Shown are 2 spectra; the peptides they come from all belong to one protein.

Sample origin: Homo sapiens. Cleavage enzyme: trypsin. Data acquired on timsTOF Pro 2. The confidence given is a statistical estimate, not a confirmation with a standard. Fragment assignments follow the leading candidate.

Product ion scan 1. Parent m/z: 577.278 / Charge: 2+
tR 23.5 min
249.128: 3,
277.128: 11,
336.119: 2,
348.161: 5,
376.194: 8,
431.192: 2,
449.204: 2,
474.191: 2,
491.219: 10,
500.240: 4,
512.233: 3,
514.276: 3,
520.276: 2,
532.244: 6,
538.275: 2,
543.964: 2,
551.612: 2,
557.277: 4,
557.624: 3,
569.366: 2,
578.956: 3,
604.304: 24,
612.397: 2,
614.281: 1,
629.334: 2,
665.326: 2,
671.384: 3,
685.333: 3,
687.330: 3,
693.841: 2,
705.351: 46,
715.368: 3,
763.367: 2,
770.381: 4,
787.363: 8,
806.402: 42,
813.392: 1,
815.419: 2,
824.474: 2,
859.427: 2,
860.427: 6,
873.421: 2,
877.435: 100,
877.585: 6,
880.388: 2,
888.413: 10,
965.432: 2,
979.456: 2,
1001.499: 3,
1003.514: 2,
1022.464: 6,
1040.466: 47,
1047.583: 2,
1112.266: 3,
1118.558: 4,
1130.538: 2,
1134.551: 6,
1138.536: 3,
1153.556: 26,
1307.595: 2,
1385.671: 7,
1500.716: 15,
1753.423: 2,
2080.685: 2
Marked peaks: 249.128 a2; 336.119 internal M(+31.99)AT; 348.161 b3; 376.194 y3; 431.192 b4-H2O; 449.204 b4; 474.191 y4-NH3; 491.219 y4; 532.244 b5-H2O; 604.304 y5; 705.351 y6; 806.402 y7; 859.427 y8-H2O; 877.435 y8; 1022.464 y9-H2O; 1040.466 y9; 1153.556 prec
Proposed peptides:
1) IM(+31.99)ATTIDNSR (confidence 90%)

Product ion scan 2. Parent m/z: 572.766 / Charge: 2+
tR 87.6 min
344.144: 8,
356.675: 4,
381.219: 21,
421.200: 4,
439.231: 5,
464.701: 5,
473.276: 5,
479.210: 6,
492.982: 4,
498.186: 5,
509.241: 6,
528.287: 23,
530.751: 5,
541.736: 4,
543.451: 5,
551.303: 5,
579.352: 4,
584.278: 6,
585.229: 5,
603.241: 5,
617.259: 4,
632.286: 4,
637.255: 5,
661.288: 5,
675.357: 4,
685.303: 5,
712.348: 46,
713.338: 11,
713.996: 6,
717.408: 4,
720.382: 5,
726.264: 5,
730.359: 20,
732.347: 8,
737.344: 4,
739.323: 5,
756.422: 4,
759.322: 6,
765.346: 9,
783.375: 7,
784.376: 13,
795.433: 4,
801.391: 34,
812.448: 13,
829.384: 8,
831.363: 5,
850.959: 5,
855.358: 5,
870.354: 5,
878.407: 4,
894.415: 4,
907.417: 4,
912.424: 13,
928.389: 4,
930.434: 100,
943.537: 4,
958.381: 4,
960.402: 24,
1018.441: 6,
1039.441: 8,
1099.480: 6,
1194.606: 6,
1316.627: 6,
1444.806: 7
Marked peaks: 344.144 b3; 356.675 y5-H2O^2; 381.219 y3; 528.287 y4; 617.259 b5; 712.348 y5-H2O; 713.338 y5-NH3; 730.359 y5; 783.375 y6-H2O; 784.376 y6-NH3; 801.391 y6; 912.424 y7-H2O; 930.434 y7
Proposed peptides:
1) DVEAW(+15.99)FFSK (confidence 90%)

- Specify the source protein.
  Keratin, type I cytoskeletal 15 (KRT15, P19012).

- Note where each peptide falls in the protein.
  IMATTIDNSR (167-176), DVEAWFFSK (292-300).

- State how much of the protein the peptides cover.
  Sequence coverage: 19/456 residues, 4%.